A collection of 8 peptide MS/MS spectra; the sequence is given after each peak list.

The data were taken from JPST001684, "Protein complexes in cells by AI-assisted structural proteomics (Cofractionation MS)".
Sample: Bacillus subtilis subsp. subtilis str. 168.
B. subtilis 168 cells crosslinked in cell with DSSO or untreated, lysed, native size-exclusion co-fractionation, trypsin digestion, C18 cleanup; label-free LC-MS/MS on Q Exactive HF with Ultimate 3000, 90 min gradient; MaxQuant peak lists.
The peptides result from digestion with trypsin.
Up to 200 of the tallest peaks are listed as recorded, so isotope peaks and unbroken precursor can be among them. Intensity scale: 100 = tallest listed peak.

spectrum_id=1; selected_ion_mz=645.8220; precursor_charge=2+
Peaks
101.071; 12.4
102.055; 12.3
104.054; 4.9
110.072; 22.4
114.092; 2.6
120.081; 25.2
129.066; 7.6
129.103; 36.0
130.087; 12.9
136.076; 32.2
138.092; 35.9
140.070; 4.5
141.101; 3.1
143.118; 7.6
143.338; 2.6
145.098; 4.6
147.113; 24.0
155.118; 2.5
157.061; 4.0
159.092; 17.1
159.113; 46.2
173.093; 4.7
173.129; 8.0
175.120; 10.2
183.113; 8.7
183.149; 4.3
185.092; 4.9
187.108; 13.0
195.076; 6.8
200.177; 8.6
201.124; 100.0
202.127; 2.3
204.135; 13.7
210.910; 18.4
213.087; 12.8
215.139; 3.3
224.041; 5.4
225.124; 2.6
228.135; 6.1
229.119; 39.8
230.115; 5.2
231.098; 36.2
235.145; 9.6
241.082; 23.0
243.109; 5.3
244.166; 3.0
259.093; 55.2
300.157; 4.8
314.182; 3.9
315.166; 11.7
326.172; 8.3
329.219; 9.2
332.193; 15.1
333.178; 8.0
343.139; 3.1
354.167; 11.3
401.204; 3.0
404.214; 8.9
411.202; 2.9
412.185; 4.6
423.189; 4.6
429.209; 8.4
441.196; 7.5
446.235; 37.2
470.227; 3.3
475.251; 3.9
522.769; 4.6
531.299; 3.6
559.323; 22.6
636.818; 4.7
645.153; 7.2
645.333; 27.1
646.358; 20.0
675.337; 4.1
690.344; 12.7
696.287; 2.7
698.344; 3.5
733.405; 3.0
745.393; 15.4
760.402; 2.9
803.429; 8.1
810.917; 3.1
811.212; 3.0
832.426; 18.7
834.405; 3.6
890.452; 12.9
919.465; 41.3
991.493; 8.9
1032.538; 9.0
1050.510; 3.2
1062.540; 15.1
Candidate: EEISSWINQGK (prob. 0.99)
Bonds covered: 9 of 10 | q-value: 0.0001
Matched peaks: 259.093 b(2), 919.465 y(8), 446.235 y(4), 231.098 a(2), 129.103 y(1)-18, 147.113 y(1), 241.082 b(2)-18, 559.323 y(5), 832.426 y(7), 159.092 W immonium, 745.393 y(6), 332.193 y(3), 204.135 y(2), 187.108 y(2)-17, 130.087 y(1)-17, 101.071 Q immonium, 102.055 a(1), 315.166 y(3)-17, 354.167 b(3)-18, 1032.538 y(9), 429.209 y(4)-17, 441.196 b(4)-18, 636.818 parent-18(2+), 314.182 y(3)-18

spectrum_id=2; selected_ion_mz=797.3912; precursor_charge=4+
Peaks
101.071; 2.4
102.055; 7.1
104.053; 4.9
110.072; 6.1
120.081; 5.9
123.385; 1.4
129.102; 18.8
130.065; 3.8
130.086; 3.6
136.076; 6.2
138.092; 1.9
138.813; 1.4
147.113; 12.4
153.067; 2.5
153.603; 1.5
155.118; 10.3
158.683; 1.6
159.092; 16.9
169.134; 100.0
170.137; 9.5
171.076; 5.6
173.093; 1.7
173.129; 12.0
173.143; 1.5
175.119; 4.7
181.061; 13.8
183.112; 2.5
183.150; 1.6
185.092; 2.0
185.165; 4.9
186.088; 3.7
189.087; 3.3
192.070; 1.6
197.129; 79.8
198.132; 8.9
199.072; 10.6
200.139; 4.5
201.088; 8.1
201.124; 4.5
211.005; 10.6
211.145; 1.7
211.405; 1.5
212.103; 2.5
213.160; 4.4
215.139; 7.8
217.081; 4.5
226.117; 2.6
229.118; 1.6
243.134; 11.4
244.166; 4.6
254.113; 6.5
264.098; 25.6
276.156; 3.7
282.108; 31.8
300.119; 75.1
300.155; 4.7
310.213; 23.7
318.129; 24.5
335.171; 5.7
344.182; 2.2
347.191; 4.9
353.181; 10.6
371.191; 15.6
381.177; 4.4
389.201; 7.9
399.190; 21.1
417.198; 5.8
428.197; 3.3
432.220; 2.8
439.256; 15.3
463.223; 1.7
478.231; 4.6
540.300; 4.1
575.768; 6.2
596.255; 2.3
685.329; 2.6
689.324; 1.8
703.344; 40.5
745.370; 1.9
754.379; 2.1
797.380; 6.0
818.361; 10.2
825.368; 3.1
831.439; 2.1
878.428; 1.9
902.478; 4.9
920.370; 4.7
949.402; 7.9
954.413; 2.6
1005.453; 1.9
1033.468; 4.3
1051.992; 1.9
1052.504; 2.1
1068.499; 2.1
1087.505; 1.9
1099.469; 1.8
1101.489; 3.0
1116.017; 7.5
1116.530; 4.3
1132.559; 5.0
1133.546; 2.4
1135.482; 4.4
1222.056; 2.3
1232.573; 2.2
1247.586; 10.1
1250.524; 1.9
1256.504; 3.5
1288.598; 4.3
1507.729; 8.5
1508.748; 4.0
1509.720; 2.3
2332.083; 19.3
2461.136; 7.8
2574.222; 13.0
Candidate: ESTVPVLETGAGNC[+71.0371]HIFIDETAKPQMAEK (prob. 0.90)
Matched peaks: 300.119 b(3)-18, 703.344 y(6), 318.129 b(3), 310.213 int. PVL, 399.190 b(4)-18, 2332.083 y(21), 129.102 y(1)-18, 439.256 int. PVLE, 2574.222 y(23), 147.113 y(1), 199.072 b(2)-18, 1247.586 y(11), 1507.729 y(13), 389.201 a(4), 2461.136 y(22), 1116.017 y(20)(2+), 102.055 a(1), 110.072 H immonium, 120.081 F immonium, 417.198 b(4), 1132.559 y(10), 104.053 M immonium, 347.191 y(3), 902.478 y(8), 478.231 y(4), 217.081 b(2), 540.300 int. PVLET, 130.065 y(2)-17(2+), 186.088 int. GAG, 276.156 y(2), 130.086 y(1)-17, 189.087 a(2), 428.197 int. PQMA, 685.329 y(6)-18, 101.071 Q immonium, 1222.056 y(22)-18(2+), 344.182 int. LET, 831.439 y(7), 754.379 y(13)(2+), 1087.505 y(19)(2+), 1051.992 y(18)(2+), 745.370 y(13)-18(2+)

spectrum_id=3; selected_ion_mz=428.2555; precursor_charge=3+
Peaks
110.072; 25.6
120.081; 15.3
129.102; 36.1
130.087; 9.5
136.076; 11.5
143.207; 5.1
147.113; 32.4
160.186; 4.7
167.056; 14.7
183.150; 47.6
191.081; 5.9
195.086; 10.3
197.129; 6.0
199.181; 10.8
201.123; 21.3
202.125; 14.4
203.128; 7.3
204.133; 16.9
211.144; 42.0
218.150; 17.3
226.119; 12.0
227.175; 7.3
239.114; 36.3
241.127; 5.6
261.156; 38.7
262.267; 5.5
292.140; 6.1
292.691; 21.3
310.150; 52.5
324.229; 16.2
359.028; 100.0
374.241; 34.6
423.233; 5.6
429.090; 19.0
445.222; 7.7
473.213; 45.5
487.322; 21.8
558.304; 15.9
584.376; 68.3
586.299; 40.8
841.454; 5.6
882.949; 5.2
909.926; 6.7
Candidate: THAYLLPLLNK (prob. 0.99)
Bonds covered: 9 of 10 | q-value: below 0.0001
Matched peaks: 584.376 y(5), 310.150 b(3), 183.150 int. LP-28, 473.213 b(4), 211.144 int. LP, 586.299 b(5), 261.156 y(2), 239.114 b(2), 129.102 y(1)-18, 374.241 y(3), 147.113 y(1), 110.072 H immonium, 487.322 y(4), 292.691 y(5)(2+), 324.229 int. LLP, 558.304 a(5), 136.076 Y immonium, 199.181 int. LL-28, 130.087 y(1)-17, 445.222 a(4), 227.175 int. LL, 292.140 b(3)-18

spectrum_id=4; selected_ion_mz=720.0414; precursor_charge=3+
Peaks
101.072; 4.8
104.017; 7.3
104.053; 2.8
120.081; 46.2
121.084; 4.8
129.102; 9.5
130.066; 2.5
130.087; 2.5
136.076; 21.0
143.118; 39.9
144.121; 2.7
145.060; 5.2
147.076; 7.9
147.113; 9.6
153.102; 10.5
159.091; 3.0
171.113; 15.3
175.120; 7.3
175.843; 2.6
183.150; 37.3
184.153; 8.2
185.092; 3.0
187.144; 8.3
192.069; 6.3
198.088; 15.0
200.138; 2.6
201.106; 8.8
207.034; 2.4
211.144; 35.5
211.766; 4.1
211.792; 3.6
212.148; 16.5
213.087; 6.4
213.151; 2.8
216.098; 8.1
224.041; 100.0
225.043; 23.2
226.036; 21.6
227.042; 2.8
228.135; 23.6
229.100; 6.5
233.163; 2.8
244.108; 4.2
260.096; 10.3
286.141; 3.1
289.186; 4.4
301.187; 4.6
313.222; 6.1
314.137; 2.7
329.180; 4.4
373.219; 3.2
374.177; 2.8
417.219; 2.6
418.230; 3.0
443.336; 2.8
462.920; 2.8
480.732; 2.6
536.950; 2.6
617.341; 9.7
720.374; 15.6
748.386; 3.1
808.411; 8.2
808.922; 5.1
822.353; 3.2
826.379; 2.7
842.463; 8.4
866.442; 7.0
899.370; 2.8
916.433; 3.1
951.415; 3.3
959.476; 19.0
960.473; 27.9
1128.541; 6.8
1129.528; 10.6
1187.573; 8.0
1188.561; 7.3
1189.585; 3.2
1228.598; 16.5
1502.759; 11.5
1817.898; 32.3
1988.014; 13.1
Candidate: GLGLSDIGLERDVTDLSGGQR (prob. 0.90)
Bonds covered: 7 of 20 | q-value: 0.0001
Matched peaks: 143.118 a(2), 1817.898 y(17), 228.135 b(3), 171.113 b(2), 1988.014 y(19), 1502.759 y(14), 153.102 b(2)-18, 617.341 y(6), 175.120 y(1), 101.072 Q immonium, 286.141 int. DIG, 144.121 a(2) M+1, 200.138 a(3), 417.219 y(4)

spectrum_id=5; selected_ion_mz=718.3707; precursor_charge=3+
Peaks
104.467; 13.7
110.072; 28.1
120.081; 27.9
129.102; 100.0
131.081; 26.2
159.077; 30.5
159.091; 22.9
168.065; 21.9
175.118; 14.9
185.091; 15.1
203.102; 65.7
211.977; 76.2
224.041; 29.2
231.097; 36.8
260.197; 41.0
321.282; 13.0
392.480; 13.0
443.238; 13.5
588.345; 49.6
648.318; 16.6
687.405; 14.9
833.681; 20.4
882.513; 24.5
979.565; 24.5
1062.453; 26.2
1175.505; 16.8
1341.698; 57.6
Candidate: TEPFSLHPGLANDSVSGGVIR (prob. 0.90)
Bonds covered: 5 of 20 | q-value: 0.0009
Matched peaks: 203.102 a(2), 1341.698 y(14), 588.345 y(6), 231.097 b(2), 110.072 H immonium, 120.081 F immonium, 175.118 y(1), 687.405 y(7)

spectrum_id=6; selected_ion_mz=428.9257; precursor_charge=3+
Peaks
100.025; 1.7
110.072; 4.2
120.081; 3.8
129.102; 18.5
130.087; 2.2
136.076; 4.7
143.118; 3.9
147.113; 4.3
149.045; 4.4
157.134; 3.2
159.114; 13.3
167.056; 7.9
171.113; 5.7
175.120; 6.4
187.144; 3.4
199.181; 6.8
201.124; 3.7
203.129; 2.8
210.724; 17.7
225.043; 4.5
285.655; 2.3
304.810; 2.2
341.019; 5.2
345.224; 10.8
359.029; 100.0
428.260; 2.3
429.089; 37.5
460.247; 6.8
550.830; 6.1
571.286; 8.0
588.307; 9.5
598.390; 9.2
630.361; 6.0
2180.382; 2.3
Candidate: KLLSVGVQDGIR (prob. 0.90)
Bonds covered: 5 of 11 | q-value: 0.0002
Matched peaks: 345.224 y(3), 588.307 y(5), 598.390 b(6), 571.286 y(5)-17, 460.247 y(4), 175.120 y(1), 285.655 y(5)-18(2+)

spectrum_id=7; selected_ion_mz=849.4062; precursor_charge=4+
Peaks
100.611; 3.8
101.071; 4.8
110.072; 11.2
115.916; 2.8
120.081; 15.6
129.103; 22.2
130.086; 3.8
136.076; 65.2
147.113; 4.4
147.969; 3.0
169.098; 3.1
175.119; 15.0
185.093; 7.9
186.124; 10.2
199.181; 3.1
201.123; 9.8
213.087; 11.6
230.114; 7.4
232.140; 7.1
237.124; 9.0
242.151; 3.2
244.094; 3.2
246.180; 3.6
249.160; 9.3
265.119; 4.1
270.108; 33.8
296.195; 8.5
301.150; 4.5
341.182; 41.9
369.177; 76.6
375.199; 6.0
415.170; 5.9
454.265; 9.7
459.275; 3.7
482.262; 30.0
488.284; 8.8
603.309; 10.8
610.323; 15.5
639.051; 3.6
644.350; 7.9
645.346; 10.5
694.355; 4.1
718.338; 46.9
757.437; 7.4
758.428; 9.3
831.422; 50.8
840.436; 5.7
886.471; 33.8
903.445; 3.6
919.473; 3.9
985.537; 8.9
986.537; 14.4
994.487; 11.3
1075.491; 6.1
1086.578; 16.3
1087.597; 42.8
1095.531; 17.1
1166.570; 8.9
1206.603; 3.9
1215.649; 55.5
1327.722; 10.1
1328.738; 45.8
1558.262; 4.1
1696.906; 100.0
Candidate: GKDFFTLHEKFEELYNETATYIDDLAER (prob. 0.90)
Bonds covered: 11 of 27 | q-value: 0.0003
Matched peaks: 136.076 Y immonium, 831.422 y(7), 718.338 y(6), 1095.531 y(9), 120.081 F immonium, 175.119 y(1), 994.487 y(8), 110.072 H immonium, 603.309 y(5), 186.124 b(2), 1166.570 y(10), 488.284 y(4), 375.199 y(3), 301.150 b(3), 169.098 b(2)-17

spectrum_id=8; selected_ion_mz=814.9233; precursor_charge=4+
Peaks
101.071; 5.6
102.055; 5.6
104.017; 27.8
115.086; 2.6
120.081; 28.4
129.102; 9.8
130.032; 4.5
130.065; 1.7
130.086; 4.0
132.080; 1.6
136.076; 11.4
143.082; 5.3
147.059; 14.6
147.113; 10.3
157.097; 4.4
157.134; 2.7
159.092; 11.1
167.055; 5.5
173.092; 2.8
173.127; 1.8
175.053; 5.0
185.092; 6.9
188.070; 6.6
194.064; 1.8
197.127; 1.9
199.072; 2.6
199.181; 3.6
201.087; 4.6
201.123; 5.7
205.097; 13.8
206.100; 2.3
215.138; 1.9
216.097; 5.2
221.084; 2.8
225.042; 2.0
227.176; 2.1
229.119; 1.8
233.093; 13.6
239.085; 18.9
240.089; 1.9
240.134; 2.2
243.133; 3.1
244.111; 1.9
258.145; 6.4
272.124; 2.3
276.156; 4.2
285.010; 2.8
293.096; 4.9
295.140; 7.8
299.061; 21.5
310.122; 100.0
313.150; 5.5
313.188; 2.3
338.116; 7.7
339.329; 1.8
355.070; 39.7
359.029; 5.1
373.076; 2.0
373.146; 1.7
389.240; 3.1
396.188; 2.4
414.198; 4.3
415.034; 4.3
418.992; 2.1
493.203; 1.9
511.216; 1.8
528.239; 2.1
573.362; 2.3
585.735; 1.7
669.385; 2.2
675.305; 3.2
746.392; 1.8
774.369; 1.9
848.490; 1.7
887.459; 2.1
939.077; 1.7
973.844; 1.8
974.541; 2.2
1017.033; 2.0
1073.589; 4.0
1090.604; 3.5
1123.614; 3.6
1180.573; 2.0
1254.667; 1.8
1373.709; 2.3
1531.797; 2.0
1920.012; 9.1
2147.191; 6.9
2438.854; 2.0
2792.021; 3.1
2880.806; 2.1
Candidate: C[+71.0371]YPSQTNFVLIDFKRPADELFQALLEK (prob. 0.90)
Matched peaks: 310.122 a(2), 120.081 F immonium, 147.059 a(1), 136.076 Y immonium, 147.113 y(1), 129.102 y(1)-18, 1920.012 y(16), 295.140 int. PSQ-18, 338.116 b(2), 258.145 y(2)-18, 101.071 Q immonium, 102.055 E immonium, 313.150 int. PSQ, 414.198 int. PSQT, 276.156 y(2), 1073.589 y(18)(2+), 130.086 y(1)-17, 1090.604 y(9), 675.305 int. PSQTNF, 389.240 y(3), 573.362 y(5), 1373.709 y(12), 313.188 int. QAL, 528.239 int. PSQTN, 973.844 y(25)(3+), 848.490 y(7)